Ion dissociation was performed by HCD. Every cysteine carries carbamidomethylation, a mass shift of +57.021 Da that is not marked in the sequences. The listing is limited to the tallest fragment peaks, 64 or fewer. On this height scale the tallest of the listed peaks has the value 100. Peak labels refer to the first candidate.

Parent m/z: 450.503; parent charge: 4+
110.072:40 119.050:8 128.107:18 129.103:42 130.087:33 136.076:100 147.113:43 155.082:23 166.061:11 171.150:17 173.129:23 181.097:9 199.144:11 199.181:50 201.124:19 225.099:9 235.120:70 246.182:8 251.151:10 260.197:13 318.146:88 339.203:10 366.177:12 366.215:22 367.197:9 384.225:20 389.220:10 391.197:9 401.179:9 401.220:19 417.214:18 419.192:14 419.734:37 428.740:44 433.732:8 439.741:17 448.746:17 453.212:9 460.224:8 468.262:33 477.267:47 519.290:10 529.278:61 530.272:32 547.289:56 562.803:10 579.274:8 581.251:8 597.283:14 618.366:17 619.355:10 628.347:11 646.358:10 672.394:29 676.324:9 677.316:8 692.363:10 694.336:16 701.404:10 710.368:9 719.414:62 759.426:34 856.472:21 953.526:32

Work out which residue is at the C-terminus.
K, lysine.

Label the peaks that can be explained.
147.113 -> y1 +K, 260.197 -> y2 +L, 618.366 -> y5 +MNL, 719.414 -> y6 +T, 856.472 -> y7 +H, 428.740 -> y7++, 953.526 -> y8 +P, 477.267 -> y8++, 384.225 -> b4, 547.289 -> b5 +Y, 646.358 -> b6 +V, 129.103 -> y1-H2O, 130.087 -> y1-NH3, 701.404 -> y6-H2O, 419.734 -> y7-H2O++, 468.262 -> y8-H2O++, 366.215 -> b4-H2O, 367.197 -> b4-NH3, 529.278 -> b5-H2O, 628.347 -> b6-H2O, 519.290 -> a5, 155.082 -> internal PG, 171.150 -> internal VV-CO, 173.129 -> internal VT-CO, 199.144 -> internal VV, 201.124 -> internal VT, 235.120 -> internal PH, 318.146 -> internal PGY, 417.214 -> internal PGYV, 419.192 -> internal TPGY, 460.224 -> internal TMNL, 581.251 -> internal PHTMN, 694.336 -> internal PHTMNL, 110.072 -> H immonium, 136.076 -> Y immonium

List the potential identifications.
KTPGYVVTPHTMNLLK
Certainty: 99%

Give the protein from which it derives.
Glutamine--tRNA ligase (QARS1, P47897), residues 239 to 254.